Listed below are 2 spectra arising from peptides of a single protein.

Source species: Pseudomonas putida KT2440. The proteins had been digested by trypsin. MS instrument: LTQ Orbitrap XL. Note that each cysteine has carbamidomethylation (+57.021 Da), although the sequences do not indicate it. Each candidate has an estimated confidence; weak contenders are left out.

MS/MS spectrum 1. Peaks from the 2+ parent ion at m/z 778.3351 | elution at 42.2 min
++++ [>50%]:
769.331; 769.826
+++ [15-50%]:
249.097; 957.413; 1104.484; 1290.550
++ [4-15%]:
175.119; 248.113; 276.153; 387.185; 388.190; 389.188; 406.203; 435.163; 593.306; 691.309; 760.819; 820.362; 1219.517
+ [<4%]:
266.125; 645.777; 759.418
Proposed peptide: QHADFHEQCVER
Estimated probability: 99%
Identified fragments: 769.83 (precursor-NH3++); 769.33 (precursor-H2O++); 1290.55 (y10); 249.10 (b2-NH3); 957.41 (y7); 1104.48 (y8); 435.16 (b4-NH3); 691.31 (y5); 820.36 (y6); 175.12 (y1); 1219.52 (y9); 248.11 (b2-H2O); 266.13 (b2); 645.78 (y10++)

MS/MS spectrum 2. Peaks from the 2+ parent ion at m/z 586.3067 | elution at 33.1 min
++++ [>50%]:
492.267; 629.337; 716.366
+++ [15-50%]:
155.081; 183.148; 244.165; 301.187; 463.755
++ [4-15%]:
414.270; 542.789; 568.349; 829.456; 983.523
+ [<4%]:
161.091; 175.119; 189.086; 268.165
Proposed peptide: STGPISPDNKR
Estimated probability: 99%
Identified fragments: 492.27 (y9++); 716.37 (y6); 629.34 (y5); 463.76 (y8++); 155.08 (GP internal); 983.52 (y9); 829.46 (y7); 542.79 (y10++); 175.12 (y1); 268.17 (GPI internal); 161.09 (a2); 189.09 (b2)

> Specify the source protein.
NADPH-dependent 7-cyano-7-deazaguanine reductase (queF, Q88KX9).

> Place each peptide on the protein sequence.
QHADFHEQCVER (218-229), STGPISPDNKR (262-272).

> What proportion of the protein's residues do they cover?
23 out of 276 residues (8%).